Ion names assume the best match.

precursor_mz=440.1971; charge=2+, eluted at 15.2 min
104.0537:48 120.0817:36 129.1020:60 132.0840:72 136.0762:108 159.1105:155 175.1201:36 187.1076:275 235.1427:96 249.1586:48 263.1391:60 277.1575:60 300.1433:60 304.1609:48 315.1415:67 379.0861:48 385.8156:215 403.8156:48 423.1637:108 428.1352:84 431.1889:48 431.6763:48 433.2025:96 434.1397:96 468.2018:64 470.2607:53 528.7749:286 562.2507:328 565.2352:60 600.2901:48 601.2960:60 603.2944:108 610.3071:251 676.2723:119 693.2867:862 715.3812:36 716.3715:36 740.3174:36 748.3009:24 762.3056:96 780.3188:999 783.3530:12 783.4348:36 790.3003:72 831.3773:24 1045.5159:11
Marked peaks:
mz,ion
780.3188,y6
693.2867,y5
562.2507,y4
187.1076,b2
159.1105,a2
433.2025,y3
762.3056,y6-H2O
104.0537,Imm-M
304.1609,y2
431.1889,precursor-H2O²⁺
175.1201,y1
Likeliest peptide: VSMEEER
Confidence: firm
Formula: C34H58N10O15S
Theoretical neutral mass: 878.3804 Da
Mass error: -0.8 ppm
Precursor neutral mass: 878.380 Da

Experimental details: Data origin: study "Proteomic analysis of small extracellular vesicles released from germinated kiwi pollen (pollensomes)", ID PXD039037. The sample under study is from Actinidia chinensis. The sample: material: extracellular vesicles from pollen; treatment: germinated pollen; medium: germination medium (10% sucrose, boric acid, calcium nitrate). For digestion, trypsin was used. The experiment used TripleTOF 6600 as its mass spectrometer.